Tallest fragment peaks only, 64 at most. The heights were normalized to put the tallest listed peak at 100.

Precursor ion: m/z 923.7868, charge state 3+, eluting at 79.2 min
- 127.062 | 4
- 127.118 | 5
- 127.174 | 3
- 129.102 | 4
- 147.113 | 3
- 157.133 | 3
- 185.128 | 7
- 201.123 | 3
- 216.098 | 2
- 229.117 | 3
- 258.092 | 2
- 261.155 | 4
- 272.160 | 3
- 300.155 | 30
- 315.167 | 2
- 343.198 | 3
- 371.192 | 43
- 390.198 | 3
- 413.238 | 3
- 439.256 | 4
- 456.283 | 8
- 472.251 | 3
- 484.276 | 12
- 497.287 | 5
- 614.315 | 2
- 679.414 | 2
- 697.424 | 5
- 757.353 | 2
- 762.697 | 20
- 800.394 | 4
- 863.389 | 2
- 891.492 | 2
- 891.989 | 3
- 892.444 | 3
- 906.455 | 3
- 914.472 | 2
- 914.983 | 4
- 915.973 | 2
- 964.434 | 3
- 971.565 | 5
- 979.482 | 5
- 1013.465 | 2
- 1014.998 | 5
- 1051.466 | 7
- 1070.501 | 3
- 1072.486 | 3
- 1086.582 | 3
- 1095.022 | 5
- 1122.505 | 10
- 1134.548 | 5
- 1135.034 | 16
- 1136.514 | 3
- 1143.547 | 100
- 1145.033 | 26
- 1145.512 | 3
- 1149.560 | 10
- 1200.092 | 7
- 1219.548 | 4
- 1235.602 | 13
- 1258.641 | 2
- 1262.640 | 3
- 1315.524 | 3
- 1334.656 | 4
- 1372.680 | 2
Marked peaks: y1 at 147.11, y2 at 261.16, y3 at 390.20, y8 at 971.57, y9 at 1086.58, y11 at 1258.64, y12 at 1372.68, y17++ at 979.48, y18++ at 1015.00, y19++ at 1095.02, y20++ at 1143.55, y21++ at 1200.09, y22++ at 1235.60, b3 at 300.16, b4 at 371.19, b5 at 484.28, b19++ at 1013.47, y1-H2O at 129.10, y20-NH3++ at 1135.03, a3 at 272.16, a4 at 343.20, a5 at 456.28, int IA-CO at 157.13, int IA at 185.13, int DI-CO at 201.12, int DI at 229.12, int PC(cam) at 258.09, int DIAL at 413.24
Top candidate: ADIALPC(cam)ATQNELNGDDARQLIENK (high, 98%)
PTMs: carbamidomethylation on C7
Formula: C114H189N35O43S
Calculated mass: 2768.3399 Da
Error: -0.5 ppm
Bonds covered: 14 of 24
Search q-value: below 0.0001
Precursor neutral mass: 2768.339 Da

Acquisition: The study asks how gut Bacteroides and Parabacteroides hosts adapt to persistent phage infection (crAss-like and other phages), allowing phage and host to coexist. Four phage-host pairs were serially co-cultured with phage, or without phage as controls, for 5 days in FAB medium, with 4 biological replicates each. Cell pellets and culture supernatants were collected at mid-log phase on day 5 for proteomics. Proteins were subjected to digestion with trypsin. For these measurements the instrument was Orbitrap Exploris 480 and fragmentation was done by HCD.